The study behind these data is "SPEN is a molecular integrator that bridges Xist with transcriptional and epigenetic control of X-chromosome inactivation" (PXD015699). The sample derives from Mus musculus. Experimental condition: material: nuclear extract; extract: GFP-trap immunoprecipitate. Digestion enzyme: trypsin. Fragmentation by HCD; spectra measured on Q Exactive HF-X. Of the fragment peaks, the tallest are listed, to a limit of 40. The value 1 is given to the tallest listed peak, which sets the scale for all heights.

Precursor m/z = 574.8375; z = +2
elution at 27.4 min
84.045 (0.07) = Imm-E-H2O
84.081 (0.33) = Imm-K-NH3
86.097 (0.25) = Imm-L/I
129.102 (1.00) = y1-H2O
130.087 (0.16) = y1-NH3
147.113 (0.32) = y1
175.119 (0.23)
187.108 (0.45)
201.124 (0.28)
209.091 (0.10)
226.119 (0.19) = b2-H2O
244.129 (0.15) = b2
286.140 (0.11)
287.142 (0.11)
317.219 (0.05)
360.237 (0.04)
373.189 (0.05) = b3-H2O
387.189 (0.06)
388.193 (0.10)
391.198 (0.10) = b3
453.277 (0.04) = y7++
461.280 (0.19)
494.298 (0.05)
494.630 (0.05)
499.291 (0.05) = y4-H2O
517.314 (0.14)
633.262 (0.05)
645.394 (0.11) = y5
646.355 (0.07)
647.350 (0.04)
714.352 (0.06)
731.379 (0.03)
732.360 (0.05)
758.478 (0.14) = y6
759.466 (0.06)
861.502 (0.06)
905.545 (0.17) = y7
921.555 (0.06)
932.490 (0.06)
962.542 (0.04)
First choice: DKFLKEQIK
Probability correct: 0.99
Modified residues: none
Intensity explained: 55%
Bond coverage: 4 of 8
Source protein: Lupus La protein homolog (Ssb, P32067)
Residues: 33-41
Precursor neutral mass: 1147.660 Da